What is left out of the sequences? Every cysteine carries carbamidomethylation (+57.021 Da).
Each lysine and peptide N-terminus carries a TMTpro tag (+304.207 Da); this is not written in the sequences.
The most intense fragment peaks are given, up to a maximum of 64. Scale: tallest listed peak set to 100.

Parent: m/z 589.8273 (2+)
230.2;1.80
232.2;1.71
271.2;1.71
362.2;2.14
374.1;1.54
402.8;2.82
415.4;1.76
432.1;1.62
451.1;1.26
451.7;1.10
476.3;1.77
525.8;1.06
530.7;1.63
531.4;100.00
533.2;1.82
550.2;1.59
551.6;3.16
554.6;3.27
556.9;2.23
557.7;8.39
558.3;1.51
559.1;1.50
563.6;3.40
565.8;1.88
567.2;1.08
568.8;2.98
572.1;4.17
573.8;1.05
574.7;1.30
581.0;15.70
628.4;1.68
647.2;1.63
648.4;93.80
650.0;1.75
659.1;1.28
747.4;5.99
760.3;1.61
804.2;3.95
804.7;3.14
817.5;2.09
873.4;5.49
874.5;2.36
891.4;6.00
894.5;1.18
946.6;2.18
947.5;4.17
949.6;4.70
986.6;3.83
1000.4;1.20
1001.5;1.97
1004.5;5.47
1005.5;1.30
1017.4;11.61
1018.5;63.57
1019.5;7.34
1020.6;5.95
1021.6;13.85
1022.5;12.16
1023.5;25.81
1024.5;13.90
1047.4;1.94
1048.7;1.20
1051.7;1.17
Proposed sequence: GGGGDVGSLR (99%)
Modifications: only the fixed ones | Precursor mass error: +2.1 ppm | Share of listed intensity explained: 50% | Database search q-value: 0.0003 | Stretches of unproven order: G2-D5, G7-S8
Ions assigned:
230.2;1.80 (unassigned)
232.2;1.71 (unassigned)
271.2;1.71 (unassigned)
362.2;2.14 (b1)
374.1;1.54 (unassigned)
402.8;2.82 (unassigned)
415.4;1.76 (unassigned)
432.1;1.62 (unassigned)
451.1;1.26 (unassigned)
451.7;1.10 (unassigned)
476.3;1.77 (unassigned)
525.8;1.06 (unassigned)
530.7;1.63 (unassigned)
531.4;100.00 (y5)
533.2;1.82 (unassigned)
550.2;1.59 (unassigned)
551.6;3.16 (unassigned)
554.6;3.27 (unassigned)
556.9;2.23 (unassigned)
557.7;8.39 (unassigned)
558.3;1.51 (unassigned)
559.1;1.50 (unassigned)
563.6;3.40 (unassigned)
565.8;1.88 (unassigned)
567.2;1.08 (unassigned)
568.8;2.98 (unassigned)
572.1;4.17 (unassigned)
573.8;1.05 (unassigned)
574.7;1.30 (unassigned)
581.0;15.70 (precursor-H2O++)
628.4;1.68 (unassigned)
647.2;1.63 (unassigned)
648.4;93.80 (b5)
650.0;1.75 (unassigned)
659.1;1.28 (unassigned)
747.4;5.99 (b6)
760.3;1.61 (unassigned)
804.2;3.95 (unassigned)
804.7;3.14 (unassigned)
817.5;2.09 (y9)
873.4;5.49 (b8-H2O)
874.5;2.36 (b8-H2O M+1)
891.4;6.00 (b8)
894.5;1.18 (unassigned)
946.6;2.18 (unassigned)
947.5;4.17 (unassigned)
949.6;4.70 (unassigned)
986.6;3.83 (b9-H2O)
1000.4;1.20 (unassigned)
1001.5;1.97 (unassigned)
1004.5;5.47 (b9)
1005.5;1.30 (b9 M+1)
1017.4;11.61 (unassigned)
1018.5;63.57 (unassigned)
1019.5;7.34 (unassigned)
1020.6;5.95 (unassigned)
1021.6;13.85 (unassigned)
1022.5;12.16 (unassigned)
1023.5;25.81 (unassigned)
1024.5;13.90 (unassigned)
1047.4;1.94 (unassigned)
1048.7;1.20 (unassigned)
1051.7;1.17 (unassigned)

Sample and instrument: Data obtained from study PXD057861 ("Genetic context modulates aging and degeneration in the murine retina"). Sample source (organism): Mus musculus. Sample details: material: retina; mixed conditions: nine mouse strains at 4, 12 and 18 months, both sexes, plus pooled carrier channel. Protein cleavage by trypsin. Instrument: Orbitrap Eclipse (fragmentation by CID). Expect fragment mass errors of up to 0.5 m/z.